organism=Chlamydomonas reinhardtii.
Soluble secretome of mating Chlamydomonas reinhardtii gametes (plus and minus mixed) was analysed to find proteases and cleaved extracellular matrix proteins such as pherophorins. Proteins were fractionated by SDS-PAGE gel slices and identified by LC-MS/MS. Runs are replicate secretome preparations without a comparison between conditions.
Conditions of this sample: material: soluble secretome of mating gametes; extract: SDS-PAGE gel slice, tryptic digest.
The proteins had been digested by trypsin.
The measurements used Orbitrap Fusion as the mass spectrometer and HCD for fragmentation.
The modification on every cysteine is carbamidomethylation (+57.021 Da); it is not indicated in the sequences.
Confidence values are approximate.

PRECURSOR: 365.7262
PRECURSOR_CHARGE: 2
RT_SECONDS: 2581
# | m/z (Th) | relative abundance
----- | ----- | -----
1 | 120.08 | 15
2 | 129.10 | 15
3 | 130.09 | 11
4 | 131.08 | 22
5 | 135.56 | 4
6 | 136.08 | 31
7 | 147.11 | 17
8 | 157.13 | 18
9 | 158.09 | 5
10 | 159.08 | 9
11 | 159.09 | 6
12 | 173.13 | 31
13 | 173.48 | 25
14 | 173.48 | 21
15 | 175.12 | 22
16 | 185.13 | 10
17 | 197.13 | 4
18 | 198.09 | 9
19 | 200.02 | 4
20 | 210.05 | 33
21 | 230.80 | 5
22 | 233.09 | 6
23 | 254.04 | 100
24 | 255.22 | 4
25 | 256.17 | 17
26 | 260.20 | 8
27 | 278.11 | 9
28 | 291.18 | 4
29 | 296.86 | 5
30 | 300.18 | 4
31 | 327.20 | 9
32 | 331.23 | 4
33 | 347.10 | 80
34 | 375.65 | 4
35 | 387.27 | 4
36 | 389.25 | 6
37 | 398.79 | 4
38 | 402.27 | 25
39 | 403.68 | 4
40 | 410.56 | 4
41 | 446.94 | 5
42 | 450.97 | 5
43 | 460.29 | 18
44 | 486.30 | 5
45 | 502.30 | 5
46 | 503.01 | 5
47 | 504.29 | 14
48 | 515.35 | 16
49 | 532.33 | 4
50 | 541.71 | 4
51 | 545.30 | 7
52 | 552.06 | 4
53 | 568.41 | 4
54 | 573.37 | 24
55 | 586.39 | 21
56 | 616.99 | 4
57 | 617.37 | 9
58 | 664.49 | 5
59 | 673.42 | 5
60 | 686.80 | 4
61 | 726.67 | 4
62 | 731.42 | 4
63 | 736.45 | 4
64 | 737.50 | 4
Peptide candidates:
1) GSALAAIK [0.90]
Theoretical neutral mass: 729.4385 Da; Precursor mass error: -0.9 ppm; Matched intensity: 16%; Taxon: Chlamydomonas reinhardtii; Precursor neutral mass: 729.438 Da; Residues whose order the peaks leave open: none
Assigned peaks: 402.27 (y4), 586.39 (y6), 147.11 (y1), 515.35 (y5), 129.10 (y1-H2O), 130.09 (y1-NH3), 198.09 (b3-H2O), 260.20 (y2), 673.42 (y7), 331.23 (y3)